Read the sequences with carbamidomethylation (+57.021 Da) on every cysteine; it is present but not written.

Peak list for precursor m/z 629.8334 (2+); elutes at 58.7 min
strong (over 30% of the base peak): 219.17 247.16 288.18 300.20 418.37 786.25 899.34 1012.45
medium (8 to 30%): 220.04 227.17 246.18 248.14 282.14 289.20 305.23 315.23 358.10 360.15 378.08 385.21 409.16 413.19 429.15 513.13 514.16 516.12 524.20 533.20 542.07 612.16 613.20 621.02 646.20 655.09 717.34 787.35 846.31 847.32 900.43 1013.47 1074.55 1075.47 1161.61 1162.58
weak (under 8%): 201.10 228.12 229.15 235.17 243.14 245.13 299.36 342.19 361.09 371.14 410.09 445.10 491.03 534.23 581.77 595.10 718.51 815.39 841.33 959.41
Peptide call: FVLLMMDYVK, probability 50%; else FVLIMMDYVK, probability 50%
I/L variants: identical fragment masses.
Neutral mass: 1257.652 Da
What each peak is (first sequence):
* 219.17 = a2
* 247.16 = b2
* 1012.45 = y8
* 786.25 = y6
* 899.34 = y7
* 1013.47 = b8
* 717.34 = b6-H2O
* 360.15 = b3
* 524.20 = y4
* 409.16 = y3
* 787.35 = y6 iso1
* 900.43 = y7 iso1
* 621.02 = precursor-H2O^2
* 246.18 = y2
* 718.51 = b6-H2O iso1
* 445.10 = a4
* 342.19 = b3-H2O
* 361.09 = b3 iso1

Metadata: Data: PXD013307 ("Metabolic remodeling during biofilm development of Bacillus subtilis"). The material is from Bacillus subtilis subsp. subtilis NCIB 3610 = ATCC 6051 = DSM 10. Conditions of this sample: strain: NCIB 3610; material: pellicle biofilm cells; time: 32 h. Proteins were cut into peptides with trypsin. Fragmentation | HCD. Fragment tolerance: 0.5 m/z.